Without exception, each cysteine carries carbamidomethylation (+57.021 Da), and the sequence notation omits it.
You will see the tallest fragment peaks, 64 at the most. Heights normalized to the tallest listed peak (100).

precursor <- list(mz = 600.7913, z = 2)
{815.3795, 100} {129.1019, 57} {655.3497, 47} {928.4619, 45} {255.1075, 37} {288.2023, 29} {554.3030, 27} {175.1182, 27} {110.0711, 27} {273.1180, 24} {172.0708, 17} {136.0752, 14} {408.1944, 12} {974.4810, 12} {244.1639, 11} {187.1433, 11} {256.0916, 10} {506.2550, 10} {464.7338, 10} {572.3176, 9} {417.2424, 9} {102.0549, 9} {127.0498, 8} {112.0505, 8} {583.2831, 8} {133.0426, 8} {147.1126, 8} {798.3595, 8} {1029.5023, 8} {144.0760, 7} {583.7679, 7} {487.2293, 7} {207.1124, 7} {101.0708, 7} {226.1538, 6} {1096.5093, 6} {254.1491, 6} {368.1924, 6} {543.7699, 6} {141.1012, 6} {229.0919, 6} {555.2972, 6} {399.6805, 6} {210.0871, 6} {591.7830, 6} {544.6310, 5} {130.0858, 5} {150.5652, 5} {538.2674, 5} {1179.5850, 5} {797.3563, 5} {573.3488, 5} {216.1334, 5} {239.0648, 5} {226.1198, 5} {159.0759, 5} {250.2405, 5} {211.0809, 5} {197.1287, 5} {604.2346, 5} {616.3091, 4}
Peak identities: y1 +R 175.1182 | y2 +L 288.2023 | y3 +E 417.2424 | y4 +H 554.3030 | y5 +T 655.3497 | y6 +C 815.3795 | y6^2+ 408.1944 | y7 +I 928.4619 | y7^2+ 464.7338 | y8 +T 1029.5023 | y9^2+ +G 543.7699 | b2 +NG 172.0708 | b3 +T 273.1180 | y6-17 798.3595 | y6-17^2+ 399.6805 | y8-18^2+ 506.2550 | b3-18 255.1075 | b3-17 256.0916 | b4-18 368.1924 | a2 144.0760 | p-18^2+ 591.7830 | int(GT) 159.0759 | imm(E) 102.0549 | imm(H) 110.0711 | imm(C(cam)) 133.0426
Best hit: NGTICTHELR - confident
Formula: C48H81N17O17S
Monoisotopic mass: 1199.5717 Da
Error: -3.0 ppm
Protein match: Calmodulin-like isoform X1 (LOC116309065, A0A6P8J5S5)
Residues: 62-71
Neutral mass: 1199.568 Da
Order not shown by the fragments: none

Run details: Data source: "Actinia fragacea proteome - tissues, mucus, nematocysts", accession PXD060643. The sample was prepared from Actinia fragacea. Digested with trypsin. Instrument used: Q Exactive HF.